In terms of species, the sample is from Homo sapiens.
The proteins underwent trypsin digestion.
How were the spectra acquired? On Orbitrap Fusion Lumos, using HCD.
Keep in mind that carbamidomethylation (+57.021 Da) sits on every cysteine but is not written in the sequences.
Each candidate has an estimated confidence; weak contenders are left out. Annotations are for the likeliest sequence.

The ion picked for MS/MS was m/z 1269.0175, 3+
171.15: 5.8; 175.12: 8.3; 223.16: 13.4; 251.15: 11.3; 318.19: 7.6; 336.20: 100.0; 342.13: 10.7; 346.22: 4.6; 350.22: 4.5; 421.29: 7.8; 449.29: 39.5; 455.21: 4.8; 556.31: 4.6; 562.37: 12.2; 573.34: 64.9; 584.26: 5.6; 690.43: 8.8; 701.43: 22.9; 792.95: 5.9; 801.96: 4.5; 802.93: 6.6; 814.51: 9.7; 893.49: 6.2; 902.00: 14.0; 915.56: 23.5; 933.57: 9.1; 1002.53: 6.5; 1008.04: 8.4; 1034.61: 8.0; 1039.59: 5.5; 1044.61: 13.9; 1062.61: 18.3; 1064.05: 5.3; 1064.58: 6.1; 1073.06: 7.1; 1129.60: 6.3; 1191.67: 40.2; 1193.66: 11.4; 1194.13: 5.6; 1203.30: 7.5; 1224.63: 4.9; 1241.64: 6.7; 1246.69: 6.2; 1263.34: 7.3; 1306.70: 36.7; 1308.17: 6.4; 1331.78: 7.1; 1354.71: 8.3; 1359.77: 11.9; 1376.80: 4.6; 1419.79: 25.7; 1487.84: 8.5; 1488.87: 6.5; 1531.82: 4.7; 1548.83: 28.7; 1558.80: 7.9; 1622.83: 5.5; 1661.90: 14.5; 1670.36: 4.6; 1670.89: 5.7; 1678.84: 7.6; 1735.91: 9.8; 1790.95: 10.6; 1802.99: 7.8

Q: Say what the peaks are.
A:
m/z 175.12: y1+
m/z 573.34: y5+
m/z 701.43: y6+
m/z 814.51: y7+
m/z 915.56: y8+
m/z 1044.61: y9+
m/z 1191.67: y10+
m/z 1306.70: y11+
m/z 1419.79: y12+
m/z 1548.83: y13+
m/z 1661.90: y14+
m/z 1790.95: y15+
m/z 336.20: b3+
m/z 449.29: b4+
m/z 562.37: b5+
m/z 690.43: b6+
m/z 933.57: b8+
m/z 1062.61: b9+
m/z 1246.69: b11+
m/z 1359.77: b12+
m/z 1802.99: b16+
m/z 902.00: b16++
m/z 1008.04: b18++
m/z 556.31: y5-NH3+
m/z 1670.36: y29-NH3++
m/z 318.19: b3-H2O+
m/z 792.95: b14-NH3++
m/z 893.49: b16-NH3++
m/z 1064.05: b19-NH3++
m/z 171.15: a2+
m/z 421.29: a4+
m/z 1034.61: a9+
m/z 1331.78: a12+
m/z 1263.34: precursor-NH3+++
m/z 223.16: internal-HI-CO
m/z 251.15: internal-HI
m/z 342.13: internal-PDE
m/z 350.22: internal-VHI
m/z 455.21: internal-PDEI
m/z 584.26: internal-PDEIE

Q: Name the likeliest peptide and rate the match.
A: VVHIIQSREPSLKNSNPDEIEIDFETLKPSTLR
Chance of being right: 99%

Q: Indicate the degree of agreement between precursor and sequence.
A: The mass error is +6.5 ppm, as the calculated m/z is 1269.0092.

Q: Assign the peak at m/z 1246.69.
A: You are looking at b11+ at m/z 1246.69, which corresponds to the first 11 residues (VVHIIQSREPS), charge 1+.

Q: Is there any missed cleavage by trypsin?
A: The count is 2, after R8 and K13.

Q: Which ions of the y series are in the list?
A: y1, y5, y6, y7, y8, y9, y10, y11, y12, y13, y14 and y15.